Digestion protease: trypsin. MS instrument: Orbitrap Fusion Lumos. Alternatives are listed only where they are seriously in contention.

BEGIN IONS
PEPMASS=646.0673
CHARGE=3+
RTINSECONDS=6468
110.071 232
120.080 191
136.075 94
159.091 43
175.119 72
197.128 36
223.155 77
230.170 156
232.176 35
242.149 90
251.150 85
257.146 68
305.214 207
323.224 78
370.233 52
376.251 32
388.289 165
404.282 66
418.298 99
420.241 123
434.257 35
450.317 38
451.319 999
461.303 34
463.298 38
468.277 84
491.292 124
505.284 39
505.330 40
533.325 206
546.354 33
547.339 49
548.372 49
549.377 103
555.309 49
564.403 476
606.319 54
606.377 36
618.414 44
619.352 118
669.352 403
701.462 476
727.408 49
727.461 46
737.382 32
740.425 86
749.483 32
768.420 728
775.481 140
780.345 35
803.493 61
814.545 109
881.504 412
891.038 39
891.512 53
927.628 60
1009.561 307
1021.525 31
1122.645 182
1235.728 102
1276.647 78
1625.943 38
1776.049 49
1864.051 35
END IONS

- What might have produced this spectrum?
  [TMTpro]-YSNVIQLLHIK[TMTpro] (confidence 99%)

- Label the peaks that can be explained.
  immonium H (110.071) | immonium Y (136.075) | internal LH-28 (223.155) | internal IQ (242.149) | internal LH (251.150) | cleaved tag (305.214) | y1 (451.319) | b1 (468.277) | b2 (555.309) | y2 (564.403) | b3 (669.352) | y3 (701.462) | a4 (740.425) | b4 (768.420) | y4 (814.545) | b5 (881.504) | y5 (927.628) | b6 (1009.561) | b7 (1122.645) | b8 (1235.728)